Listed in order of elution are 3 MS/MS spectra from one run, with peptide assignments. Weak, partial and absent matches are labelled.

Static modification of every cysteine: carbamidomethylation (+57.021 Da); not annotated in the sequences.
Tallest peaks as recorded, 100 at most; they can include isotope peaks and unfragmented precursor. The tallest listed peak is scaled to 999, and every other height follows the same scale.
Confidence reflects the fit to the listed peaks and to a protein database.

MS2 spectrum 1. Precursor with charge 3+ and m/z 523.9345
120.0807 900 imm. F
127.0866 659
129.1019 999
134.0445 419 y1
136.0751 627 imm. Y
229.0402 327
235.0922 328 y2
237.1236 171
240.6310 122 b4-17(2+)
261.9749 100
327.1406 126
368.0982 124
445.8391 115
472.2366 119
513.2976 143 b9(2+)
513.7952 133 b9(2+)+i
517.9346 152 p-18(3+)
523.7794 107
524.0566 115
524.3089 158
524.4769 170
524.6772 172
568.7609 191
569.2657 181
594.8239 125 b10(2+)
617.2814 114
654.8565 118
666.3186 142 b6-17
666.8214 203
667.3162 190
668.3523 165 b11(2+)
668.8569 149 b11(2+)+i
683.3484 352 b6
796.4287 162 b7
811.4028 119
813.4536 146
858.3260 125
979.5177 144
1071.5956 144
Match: KRPDADLKTYFTD
Certainty: near certain, 99%
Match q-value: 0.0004
Observed mass: 1568.782 Da

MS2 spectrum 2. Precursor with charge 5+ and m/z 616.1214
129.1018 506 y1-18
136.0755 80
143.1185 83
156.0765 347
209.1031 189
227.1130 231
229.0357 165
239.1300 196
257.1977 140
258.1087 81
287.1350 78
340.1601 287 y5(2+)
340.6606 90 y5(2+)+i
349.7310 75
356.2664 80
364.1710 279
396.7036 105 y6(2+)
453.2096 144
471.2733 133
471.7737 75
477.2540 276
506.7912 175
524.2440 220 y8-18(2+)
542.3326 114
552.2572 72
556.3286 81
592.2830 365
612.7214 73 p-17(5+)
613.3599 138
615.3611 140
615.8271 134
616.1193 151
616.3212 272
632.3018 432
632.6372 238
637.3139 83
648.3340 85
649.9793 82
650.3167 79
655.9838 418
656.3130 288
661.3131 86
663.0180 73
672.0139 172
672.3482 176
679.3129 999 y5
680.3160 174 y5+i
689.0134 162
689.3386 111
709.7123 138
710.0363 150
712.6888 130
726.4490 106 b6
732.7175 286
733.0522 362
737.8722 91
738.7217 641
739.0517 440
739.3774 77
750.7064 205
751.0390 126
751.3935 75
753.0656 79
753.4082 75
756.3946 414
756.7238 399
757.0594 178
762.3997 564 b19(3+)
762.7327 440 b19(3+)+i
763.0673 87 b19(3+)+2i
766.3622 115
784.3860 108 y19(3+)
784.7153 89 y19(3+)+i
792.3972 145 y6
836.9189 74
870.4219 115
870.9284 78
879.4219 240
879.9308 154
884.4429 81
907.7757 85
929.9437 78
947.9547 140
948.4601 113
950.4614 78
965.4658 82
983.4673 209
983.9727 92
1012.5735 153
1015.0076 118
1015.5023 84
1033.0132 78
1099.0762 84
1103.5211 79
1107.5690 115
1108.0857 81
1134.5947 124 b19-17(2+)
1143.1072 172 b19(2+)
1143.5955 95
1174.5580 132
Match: KRVTQILQSPAFREDLECLIQEQM[+15.9949]K
Certainty: long shot, 30%
Also possible: AEIKRYESQLRDLERQSEQQRETLA - long shot, 20%
Observed mass: 3075.571 Da

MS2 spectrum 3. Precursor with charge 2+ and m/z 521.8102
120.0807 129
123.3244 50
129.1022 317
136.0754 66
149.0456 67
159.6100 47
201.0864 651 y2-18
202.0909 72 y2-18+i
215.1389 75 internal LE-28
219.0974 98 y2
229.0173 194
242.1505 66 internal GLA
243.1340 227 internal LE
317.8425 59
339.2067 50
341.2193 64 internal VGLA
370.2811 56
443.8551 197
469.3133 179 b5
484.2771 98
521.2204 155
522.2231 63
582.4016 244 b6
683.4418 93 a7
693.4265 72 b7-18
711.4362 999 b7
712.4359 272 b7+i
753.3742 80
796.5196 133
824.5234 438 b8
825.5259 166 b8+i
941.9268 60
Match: KVGLALELEA
Certainty: very likely, 90%
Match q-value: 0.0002
Observed mass: 1041.606 Da

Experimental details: The sample under study is from Homo sapiens. The proteins had been digested by Lys-N. The peptide ions were fragmented by HCD; the mass spectrometer was Orbitrap Eclipse.